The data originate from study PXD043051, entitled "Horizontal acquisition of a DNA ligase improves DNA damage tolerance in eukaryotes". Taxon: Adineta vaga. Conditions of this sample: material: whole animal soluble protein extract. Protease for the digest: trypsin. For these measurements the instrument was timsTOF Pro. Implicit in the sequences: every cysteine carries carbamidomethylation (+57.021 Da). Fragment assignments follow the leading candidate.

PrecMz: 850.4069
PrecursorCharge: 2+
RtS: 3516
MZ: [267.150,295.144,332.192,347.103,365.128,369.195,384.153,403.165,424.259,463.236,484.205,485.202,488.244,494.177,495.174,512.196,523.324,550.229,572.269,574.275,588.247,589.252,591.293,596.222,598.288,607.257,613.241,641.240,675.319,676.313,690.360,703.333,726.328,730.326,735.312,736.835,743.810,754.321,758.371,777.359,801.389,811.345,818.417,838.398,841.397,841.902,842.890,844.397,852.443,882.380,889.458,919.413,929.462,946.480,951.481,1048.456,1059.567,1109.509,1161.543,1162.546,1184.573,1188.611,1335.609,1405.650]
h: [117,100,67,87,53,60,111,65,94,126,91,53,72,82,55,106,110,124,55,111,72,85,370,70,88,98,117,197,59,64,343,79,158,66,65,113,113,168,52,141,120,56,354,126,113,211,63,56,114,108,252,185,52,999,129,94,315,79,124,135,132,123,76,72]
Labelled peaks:
332.19: y3 +NAK
463.24: y4 +M
591.29: y5 +Q
690.36: y6 +V
818.42: y7 +Q
889.46: y8 +A
946.48: y9 +G
1059.57: y10 +L
1188.61: y11 +E
1405.65: y13 +GC
703.33: y13^2
295.14: b2 +FF
512.20: b4 +GC
641.24: b5 +E
754.32: b6 +L
811.35: b7 +G
882.38: b8 +A
1109.51: b10 +QV
574.28: y5-17
801.39: y7-17
929.46: y9-17
267.15: a2
484.21: a4
613.24: a5
726.33: a6
841.40: parent-18^2
347.10: internal GCE
365.13: internal FGC
403.17: internal CEL
841.90: parent-18^2 M+1
Proposed peptide: FFGCELGAQVQMNAK
How sure: secure
Lower-ranked matches: none found
Modifications: only the fixed ones | Formula: C74H114N20O22S2 | Share of listed intensity explained: 62% | Backbone bonds with an ion: 10 of 14 | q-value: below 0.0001 | Precursor neutral mass: 1698.799 Da